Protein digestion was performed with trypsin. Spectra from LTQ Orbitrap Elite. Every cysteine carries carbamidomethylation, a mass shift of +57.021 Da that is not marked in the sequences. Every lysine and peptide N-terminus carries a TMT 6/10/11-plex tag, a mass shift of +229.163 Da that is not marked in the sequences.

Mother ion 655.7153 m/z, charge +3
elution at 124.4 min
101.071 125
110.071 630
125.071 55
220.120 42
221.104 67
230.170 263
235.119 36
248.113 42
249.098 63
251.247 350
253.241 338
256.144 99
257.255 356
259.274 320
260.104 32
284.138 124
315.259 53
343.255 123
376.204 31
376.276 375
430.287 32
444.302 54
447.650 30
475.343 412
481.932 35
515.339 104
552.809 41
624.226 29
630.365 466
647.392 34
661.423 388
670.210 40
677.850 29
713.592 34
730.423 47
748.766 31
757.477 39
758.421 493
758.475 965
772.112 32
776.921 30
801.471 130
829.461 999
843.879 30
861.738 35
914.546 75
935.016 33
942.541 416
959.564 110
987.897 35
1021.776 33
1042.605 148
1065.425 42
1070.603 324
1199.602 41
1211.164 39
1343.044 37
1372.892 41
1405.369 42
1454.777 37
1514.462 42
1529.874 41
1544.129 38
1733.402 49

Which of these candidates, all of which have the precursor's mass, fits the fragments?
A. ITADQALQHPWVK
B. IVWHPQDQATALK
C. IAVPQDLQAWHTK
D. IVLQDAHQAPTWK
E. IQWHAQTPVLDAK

Option: A; peptide: ITADQALQHPWVK. Matching b and y ions: 12 for A, 2 for B, 2 for C, 3 for D and 2 for E.

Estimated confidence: 99%
Labelled peaks: immonium Q (101.071), immonium H (110.071), whole tag (230.170), HP internal (235.119), PW-CO internal (256.144), PW internal (284.138), a1 (315.259), b1 (343.255), y1 (376.276), b2 (444.302), y2 (475.343), b3 (515.339), b4 (630.365), y3 (661.423), b5 (758.421), y4 (758.475), a6 (801.471), b6 (829.461), a7 (914.546), b7 (942.541), a8 (1042.605), b8 (1070.603)